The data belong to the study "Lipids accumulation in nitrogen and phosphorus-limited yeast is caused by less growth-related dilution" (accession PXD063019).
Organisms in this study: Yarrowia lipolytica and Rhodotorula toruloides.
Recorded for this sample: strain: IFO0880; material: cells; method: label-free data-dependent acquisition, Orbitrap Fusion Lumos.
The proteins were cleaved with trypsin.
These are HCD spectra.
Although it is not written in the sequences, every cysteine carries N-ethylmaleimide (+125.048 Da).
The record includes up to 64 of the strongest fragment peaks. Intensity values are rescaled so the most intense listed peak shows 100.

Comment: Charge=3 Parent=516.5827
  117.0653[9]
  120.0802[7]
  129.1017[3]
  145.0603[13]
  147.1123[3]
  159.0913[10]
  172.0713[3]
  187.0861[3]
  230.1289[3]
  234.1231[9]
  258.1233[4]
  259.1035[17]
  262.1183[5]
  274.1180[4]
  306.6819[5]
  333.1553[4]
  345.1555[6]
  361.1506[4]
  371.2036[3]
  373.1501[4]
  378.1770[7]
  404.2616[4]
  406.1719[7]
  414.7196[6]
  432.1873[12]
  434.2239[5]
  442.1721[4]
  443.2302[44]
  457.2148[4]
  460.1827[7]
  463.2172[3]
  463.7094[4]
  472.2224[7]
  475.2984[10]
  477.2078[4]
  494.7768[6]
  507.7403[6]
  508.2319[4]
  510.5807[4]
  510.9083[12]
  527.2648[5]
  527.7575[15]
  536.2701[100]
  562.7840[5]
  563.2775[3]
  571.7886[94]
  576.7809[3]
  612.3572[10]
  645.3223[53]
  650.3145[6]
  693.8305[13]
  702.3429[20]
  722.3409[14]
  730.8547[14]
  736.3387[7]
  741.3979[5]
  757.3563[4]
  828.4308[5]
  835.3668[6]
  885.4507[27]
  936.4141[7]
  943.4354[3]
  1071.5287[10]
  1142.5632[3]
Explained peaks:
  147.1123 y1
  404.2616 y3
  475.2984 y4
  612.3572 y5
  306.6819 y5^2
  741.3979 y6
  371.2036 y6^2
  828.4308 y7
  414.7196 y7^2
  885.4507 y8
  443.2302 y8^2
  1071.5287 y9
  536.2701 y9^2
  1142.5632 y10
  571.7886 y10^2
  645.3223 y11^2
  702.3429 y12^2
  730.8547 y13^2
  145.0603 b2
  259.1035 b3
  406.1719 b4
  477.2078 b5
  129.1017 y1-18
  434.2239 y8-18^2
  527.2648 y9-18^2
  527.7575 y9-17^2
  562.7840 y10-18^2
  563.2775 y10-17^2
  693.8305 y12-17^2
  722.3409 y13-17^2
  460.1827 b5-17
  117.0653 a2
  378.1770 a4
  510.5807 precursor-18^3
  510.9083 precursor-17^3
  172.0713 internal GN
  230.1289 internal AW-28
  234.1231 internal NF-28
  258.1233 internal AW
  262.1183 internal NF
  333.1553 internal NFA
  120.0802 imm F
  159.0913 imm W
Proposed sequence: SGNFAWGSEHATRK 0.99
Bonds covered: 12 of 13
Peptide ends: one end was not made by the enzyme
Order not shown by the fragments: T12-R13